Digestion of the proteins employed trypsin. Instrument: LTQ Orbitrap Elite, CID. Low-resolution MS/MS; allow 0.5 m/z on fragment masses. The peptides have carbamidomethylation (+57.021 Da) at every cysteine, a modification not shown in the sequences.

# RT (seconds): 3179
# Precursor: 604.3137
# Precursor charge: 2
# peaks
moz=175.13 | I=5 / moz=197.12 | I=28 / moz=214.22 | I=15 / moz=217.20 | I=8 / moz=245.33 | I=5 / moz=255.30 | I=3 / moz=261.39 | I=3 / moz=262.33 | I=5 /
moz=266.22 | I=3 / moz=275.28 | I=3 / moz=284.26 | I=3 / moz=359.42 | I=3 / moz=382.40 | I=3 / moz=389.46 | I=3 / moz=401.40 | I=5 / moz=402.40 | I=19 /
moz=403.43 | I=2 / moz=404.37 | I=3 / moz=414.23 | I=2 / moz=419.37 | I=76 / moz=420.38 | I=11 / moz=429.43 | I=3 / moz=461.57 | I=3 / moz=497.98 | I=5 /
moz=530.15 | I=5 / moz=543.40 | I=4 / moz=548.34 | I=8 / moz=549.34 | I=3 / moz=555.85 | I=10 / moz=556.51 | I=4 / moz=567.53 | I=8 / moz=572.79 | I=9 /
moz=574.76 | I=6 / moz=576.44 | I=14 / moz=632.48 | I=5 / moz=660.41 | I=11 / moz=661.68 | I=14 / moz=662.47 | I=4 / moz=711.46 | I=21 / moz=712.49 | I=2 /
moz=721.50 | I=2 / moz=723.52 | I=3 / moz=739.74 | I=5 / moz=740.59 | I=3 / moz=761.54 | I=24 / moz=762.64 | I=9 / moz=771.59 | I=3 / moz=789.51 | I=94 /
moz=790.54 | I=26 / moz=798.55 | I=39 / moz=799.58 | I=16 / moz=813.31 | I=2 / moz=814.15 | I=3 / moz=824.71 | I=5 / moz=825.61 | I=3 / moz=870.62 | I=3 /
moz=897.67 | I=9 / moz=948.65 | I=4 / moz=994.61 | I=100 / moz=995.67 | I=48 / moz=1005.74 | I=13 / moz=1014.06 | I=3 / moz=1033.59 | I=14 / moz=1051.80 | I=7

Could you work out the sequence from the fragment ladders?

Charge 2+ and m/z 604.3137 put the neutral mass of the precursor at 1206.613 Da.

y-ion ladder, read starting at the C-terminus, from H2O plus a proton (19.018):
y1 175.13: +156.11 = R
y3 419.37: +244.24 = possibly D + E, or F + P, or L/I + M, or M(+15.99) + P (order not shown)
y4 548.34: +128.97 = E
y5 711.46: +163.12 = Y
y6 798.55: +87.09 = S
y7 897.67: +99.12 = V
y8 994.61: +96.94 = P
From the last y ion to the whole peptide (MH+): 213.01 = possibly G + R, or N + V (order not shown)

b series from the N-terminal end, starting value H+ (1.007):
b2 214.22: +213.21 = possibly G + R, or N + V (order not shown)
b ion 660.41: +446.19 = unidentified residues
b ion 789.51: +129.10 = E
b ion 1033.59: +244.08 = possibly D + E, or F + P, or L/I + M, or M(+15.99) + P (order not shown)
Going from the last b ion to the whole peptide (MH+ minus water): 156.02 = R

From these steps alone: {213.21}PVSYE{244.08}R.

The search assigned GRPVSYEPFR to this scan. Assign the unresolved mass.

Gap 213.21 -> GR (213.123)
Gap 244.08 -> PF (244.121)
Whole peptide: calculated 1206.615 Da, measured 1206.613.

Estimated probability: 0.99
Identified fragments:
175.13 → y(1)
419.37 → y(3)
548.34 → y(4)
711.46 → y(5)
798.55 → y(6)
897.67 → y(7)
994.61 → y(8)
497.98 → y(8)++
214.22 → b(2)
660.41 → b(6)
789.51 → b(7)
1033.59 → b(9)
401.40 → y(3)-H2O
402.40 → y(3)-NH3
197.12 → b(2)-NH3
382.40 → a(4)
632.48 → a(6)
761.54 → a(7)
403.43 → y(3)-NH3 isotope
420.38 → y(3) isotope
549.34 → y(4) isotope
712.49 → y(5) isotope
790.54 → b(7) isotope
799.58 → y(6) isotope
995.67 → y(8) isotope